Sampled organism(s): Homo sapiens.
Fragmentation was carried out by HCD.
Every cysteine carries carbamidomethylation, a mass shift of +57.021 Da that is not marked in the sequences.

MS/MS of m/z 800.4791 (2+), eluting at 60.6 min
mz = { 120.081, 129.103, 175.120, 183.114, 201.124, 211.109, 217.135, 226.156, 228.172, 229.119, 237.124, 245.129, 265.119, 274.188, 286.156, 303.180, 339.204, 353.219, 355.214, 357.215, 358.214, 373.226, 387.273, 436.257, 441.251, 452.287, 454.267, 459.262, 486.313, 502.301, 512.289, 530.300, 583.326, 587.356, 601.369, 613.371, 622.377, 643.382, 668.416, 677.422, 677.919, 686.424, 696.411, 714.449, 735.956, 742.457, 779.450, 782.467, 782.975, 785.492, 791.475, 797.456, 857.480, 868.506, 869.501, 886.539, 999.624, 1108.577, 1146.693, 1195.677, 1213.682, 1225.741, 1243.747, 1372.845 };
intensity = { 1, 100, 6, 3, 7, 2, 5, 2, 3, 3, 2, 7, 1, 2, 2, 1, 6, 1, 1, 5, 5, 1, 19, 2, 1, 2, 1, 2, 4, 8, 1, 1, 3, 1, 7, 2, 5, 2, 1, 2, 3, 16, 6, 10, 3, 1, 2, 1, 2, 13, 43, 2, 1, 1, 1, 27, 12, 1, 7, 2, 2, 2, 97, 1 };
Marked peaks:
* 175.120 = y(1)
* 274.188 = y(2)
* 387.273 = y(3)
* 502.301 = y(4)
* 601.369 = y(5)
* 714.449 = y(6)
* 785.492 = y(7)
* 886.539 = y(8)
* 999.624 = y(9)
* 1146.693 = y(10)
* 1243.747 = y(11)
* 622.377 = y(11)(2+)
* 686.424 = y(12)(2+)
* 735.956 = y(13)(2+)
* 229.119 = b(2)
* 357.215 = b(3)
* 454.267 = b(4)
* 1213.682 = b(11)
* 1225.741 = y(11)-H2O
* 613.371 = y(11)-H2O(2+)
* 677.422 = y(12)-H2O(2+)
* 211.109 = b(2)-H2O
* 339.204 = b(3)-H2O
* 436.257 = b(4)-H2O
* 583.326 = b(5)-H2O
* 696.411 = b(6)-H2O
* 797.456 = b(7)-H2O
* 1195.677 = b(11)-H2O
* 201.124 = a(2)
* 791.475 = prec-H2O(2+)
* 217.135 = internal PF-CO
* 226.156 = internal KP
* 228.172 = internal VK
* 245.129 = internal PF
* 358.214 = internal PFL
* 373.226 = internal KPF
* 459.262 = internal PFLT
* 486.313 = internal KPFL
* 530.300 = internal PFLTA
* 643.382 = internal PFLTAL
* 120.081 = imm(F)
* 677.919 = y(12)-H2O(2+) isotope
Hits:
1. EVKPFLTALVDIVR (0.99)
Modifications: none
Mass error: +2.5 ppm
Intensity explained: 74%
Backbone bonds with an ion: 13 of 13
Residues whose order the peaks leave open: none